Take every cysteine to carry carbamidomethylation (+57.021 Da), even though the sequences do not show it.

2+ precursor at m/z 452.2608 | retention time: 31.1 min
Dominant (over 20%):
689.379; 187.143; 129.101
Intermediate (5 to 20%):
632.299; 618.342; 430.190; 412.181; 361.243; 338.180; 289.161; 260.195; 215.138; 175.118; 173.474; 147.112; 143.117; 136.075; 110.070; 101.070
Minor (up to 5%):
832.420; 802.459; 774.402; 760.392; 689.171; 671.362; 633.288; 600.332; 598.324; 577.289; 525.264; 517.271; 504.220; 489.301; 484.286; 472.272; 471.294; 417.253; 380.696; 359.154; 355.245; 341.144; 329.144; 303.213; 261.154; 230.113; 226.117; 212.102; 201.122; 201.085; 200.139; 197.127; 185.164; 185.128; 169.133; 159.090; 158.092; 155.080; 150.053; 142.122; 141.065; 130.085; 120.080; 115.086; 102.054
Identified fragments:
ion	m/z
imm Q	101.070
imm E	102.054
y1-H2O	129.101
y1-NH3	130.085
y1	147.112
int. LA	185.128
a2	187.143
b2-H2O	197.127
int. AE	201.085
int. QT-H2O	212.102
b2	215.138
int. QT	230.113
y2	260.195
int. AEQ	329.144
int. EQT-H2O	341.144
int. EQT	359.154
y3	361.243
int. AEQT	430.190
y4-H2O	471.294
y4-NH3	472.272
y4	489.301
b5-H2O	525.264
y5-H2O	600.332
y5	618.342
y6-H2O	671.362
y6	689.379
y7	802.459
Interpretation: TLAEQTLK (prob. 0.99)
Mods: none
Molecular formula: C39H70N10O14
Precursor mass error: -0.3 ppm
Cleavages seen: 7 of 7
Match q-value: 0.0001

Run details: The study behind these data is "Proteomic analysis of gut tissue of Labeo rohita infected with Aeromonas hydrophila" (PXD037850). Sample: Labeo rohita. Recorded for this sample: material: intestine tissue; treatment: vehicle (PBS injection); time: 48 hours post infection. The protease used was trypsin. Instrument used: Orbitrap Fusion. Fragmentation used: HCD.